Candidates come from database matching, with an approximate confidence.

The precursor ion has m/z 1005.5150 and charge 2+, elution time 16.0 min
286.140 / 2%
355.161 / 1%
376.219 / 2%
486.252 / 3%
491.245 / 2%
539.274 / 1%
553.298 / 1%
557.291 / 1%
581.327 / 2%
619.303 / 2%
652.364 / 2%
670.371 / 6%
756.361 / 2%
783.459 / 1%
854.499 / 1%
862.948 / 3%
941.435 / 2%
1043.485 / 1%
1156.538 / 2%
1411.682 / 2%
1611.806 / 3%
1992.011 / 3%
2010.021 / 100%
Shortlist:
- GEVISIALANTGQHQDTGAK [99%]
PTMs: none
Calculated monoisotopic mass: 2009.0178 Da
Explained intensity: 94%
Backbone bonds with an ion: 12 of 19
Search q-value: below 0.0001
Measured neutral mass: 2009.015 Da
Residues whose order the peaks leave open: G1-V3, N10-T11, G12-Q13, T17-K20
Fragment ions:
ion	m/z
b3	286.140
y4	376.219
b5	486.252
y5	491.245
b6-H2O	581.327
y6	619.303
b7-H2O	652.364
b7	670.371
y7	756.361
b8	783.459
b9	854.499
y17 2+	862.948
y9	941.435
y11	1156.538
y14	1411.682
y16	1611.806
p	2010.021

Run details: Sample organism: Akkermansia muciniphila ATCC BAA-835. Sample details: strain: ATCC BAA-835; treatment: monoculture; medium: BHI base medium; material: cell pellet; time: 24 h. Protein cleavage by trypsin. Source instrument: timsTOF Pro.